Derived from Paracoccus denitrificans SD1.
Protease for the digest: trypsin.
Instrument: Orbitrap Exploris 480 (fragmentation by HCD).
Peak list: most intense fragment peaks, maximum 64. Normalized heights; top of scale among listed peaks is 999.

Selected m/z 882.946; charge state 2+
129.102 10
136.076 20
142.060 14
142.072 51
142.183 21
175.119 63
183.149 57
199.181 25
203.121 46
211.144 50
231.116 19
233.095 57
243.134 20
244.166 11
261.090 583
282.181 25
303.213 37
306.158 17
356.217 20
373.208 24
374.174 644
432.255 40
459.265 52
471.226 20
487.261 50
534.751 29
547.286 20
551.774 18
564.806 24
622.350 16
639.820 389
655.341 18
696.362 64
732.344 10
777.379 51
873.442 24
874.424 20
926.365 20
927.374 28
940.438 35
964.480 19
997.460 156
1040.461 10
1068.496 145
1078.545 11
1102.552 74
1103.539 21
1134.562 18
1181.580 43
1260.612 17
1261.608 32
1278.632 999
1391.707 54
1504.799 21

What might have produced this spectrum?
1. MEIIPLAGYTEDEKR (confident)

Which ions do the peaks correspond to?
y1 175.119, y2 303.213, y3 432.255, y4 547.286, y6 777.379, y7 940.438, y8 997.460, y9 1068.496, y9++ 534.751, y10 1181.580, y11 1278.632, y11++ 639.820, y12 1391.707, y12++ 696.362, y13 1504.799, b2 261.090, b3 374.174, b4 487.261, y11-H2O 1260.612, y11-NH3 1261.608, a2 233.095, a4 459.265, p-NH3++ 874.424, int(IP-CO) 183.149, int(IP) 211.144, int(EI) 243.134, int(PLA) 282.181, int(EII) 356.217, imm(Y) 136.076

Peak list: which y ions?
y1, y2, y3, y4, y6, y7, y8, y9, y10, y11, y12 and y13.

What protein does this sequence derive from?
Lon protease (lon, A1B832), residues 483 to 497.

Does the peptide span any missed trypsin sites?
Missed cleavages: 1; C-terminal to K14.

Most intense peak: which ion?
m/z 1278.632 corresponds to y11, i.e. the last 11 residues (PLAGYTEDEKR), charge 1+.